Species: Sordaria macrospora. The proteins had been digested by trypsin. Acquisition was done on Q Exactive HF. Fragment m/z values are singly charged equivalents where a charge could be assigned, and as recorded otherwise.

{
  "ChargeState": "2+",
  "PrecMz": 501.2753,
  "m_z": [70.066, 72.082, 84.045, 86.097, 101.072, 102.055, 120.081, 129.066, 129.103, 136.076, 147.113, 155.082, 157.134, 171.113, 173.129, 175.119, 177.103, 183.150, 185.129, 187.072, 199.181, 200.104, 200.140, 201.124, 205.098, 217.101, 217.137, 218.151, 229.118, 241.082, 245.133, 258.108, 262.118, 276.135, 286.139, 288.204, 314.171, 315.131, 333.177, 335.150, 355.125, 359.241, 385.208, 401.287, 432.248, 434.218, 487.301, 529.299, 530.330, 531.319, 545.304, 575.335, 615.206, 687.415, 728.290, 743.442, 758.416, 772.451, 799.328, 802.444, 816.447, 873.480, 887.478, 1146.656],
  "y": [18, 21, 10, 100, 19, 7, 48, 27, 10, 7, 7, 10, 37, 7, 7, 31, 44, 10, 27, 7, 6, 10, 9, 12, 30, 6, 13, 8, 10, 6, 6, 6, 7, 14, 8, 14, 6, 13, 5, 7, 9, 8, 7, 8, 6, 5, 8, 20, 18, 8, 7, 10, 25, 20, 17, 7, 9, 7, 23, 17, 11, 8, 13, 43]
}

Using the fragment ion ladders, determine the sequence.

The precursor at m/z 501.2753 with charge 2+ has a neutral mass of 1000.536 Da.

y ladder, starting at 19.018 for water plus a proton, read from the C-terminus:
y1 175.119: +156.101 = R
y2 288.204: +113.085 = L/I
y3 359.241: +71.037 = A
y4 487.301: +128.060 = Q
y6 687.415: +200.114 = a gap that may be L/I + S, or T + V (this step gives no order)
y7 802.444: +115.029 = D
y8 873.480: +71.036 = A
Whole peptide (MH+) minus the last y ion: 128.06 = a gap that may be Q, or A + G (this step gives no order)

From a start of one proton (1.007), the b ions read from the N-terminal end:
b? 129.066: +128.059 = a gap that may be Q, or A + G (this step gives no order)
b? 200.104: +71.038 = A
b? 315.131: +115.027 = D

Partial sequence: [gap 128.059]AD[gap 200.114]QALR. I and L are not distinguished.

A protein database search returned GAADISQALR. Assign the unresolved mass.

128.059 Da is GA, whose residues add up to 128.059.
200.114 Da is IS, whose residues add up to 200.116.
Peptide mass: 1000.530 Da (calculated).

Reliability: 99%
Identified fragments: imm L/I at 86.097 | y1+ at 175.119 | b2+ at 129.066 | y6+ at 687.415 | a2+ at 101.072 | y7+ at 802.444 | y2+ at 288.204 | b4+ at 315.131 | imm Q-NH3 at 84.045 | b3+ at 200.104 | y4+ at 487.301 | y3+ at 359.241 | y8+ at 873.480 | int. AAD at 258.108